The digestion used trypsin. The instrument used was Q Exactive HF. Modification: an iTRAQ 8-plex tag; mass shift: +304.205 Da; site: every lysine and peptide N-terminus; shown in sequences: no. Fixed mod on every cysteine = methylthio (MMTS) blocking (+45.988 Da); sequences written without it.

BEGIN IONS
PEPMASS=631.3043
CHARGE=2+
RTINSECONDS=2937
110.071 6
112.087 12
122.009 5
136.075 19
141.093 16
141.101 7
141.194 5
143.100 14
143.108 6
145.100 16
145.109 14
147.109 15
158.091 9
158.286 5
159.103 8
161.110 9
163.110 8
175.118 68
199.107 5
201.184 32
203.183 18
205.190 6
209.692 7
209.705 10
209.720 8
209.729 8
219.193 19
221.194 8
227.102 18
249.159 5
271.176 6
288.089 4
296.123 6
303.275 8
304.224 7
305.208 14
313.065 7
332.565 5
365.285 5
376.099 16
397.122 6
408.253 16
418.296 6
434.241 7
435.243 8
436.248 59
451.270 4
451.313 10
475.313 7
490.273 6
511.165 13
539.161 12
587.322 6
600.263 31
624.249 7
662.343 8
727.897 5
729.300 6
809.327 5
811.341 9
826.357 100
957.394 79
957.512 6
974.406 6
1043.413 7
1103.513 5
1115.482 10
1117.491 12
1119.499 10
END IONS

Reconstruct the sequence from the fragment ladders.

Neutral precursor mass: 1260.594 Da, from m/z 631.3043 at charge 2+.

y ions in order from the C-terminus, measured from water plus a proton (19.018):
y1 175.118: +156.100 = R
y3 451.270: +276.152 = perhaps L/I + Y (order unknown)
y4 600.263: +148.993 = C(+45.99)
y5 729.300: +129.037 = E
y6 826.357: +97.057 = P
From the last y ion to the whole peptide (MH+): 435.24 = M with the terminal +304.21

b-ion ladder, read starting at the N-terminus, from a single proton (1.007):
b1 436.248: +435.241 = M with the terminal +304.21
b3 662.343: +226.095 = perhaps E + P (order unknown)
b4 811.341: +148.998 = C(+45.99)
b5 974.406: +163.065 = Y
Last b ion to MH+ minus water: 269.18 = perhaps L/I + R (order unknown)

Across the two ladders, b 974.406 to the complement of y 175.118: 113.08 = L/I

The matched sequence, MPECYIR, has a theoretical mass of 1260.597 Da. The ladders do not distinguish L from I.

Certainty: confident, 99%
What each peak is:
- 112.09: R-NH3 immonium
- 136.08: Y immonium
- 158.09: y1-NH3
- 175.12: y1
- 271.18: y2-NH3
- 376.10: internal PEC
- 408.25: a1
- 434.24: y3-NH3
- 436.25: b1
- 451.27: y3
- 539.16: internal PECY
- 600.26: y4
- 662.34: b3
- 729.30: y5
- 809.33: y6-NH3
- 811.34: b4
- 826.36: y6
- 974.41: b5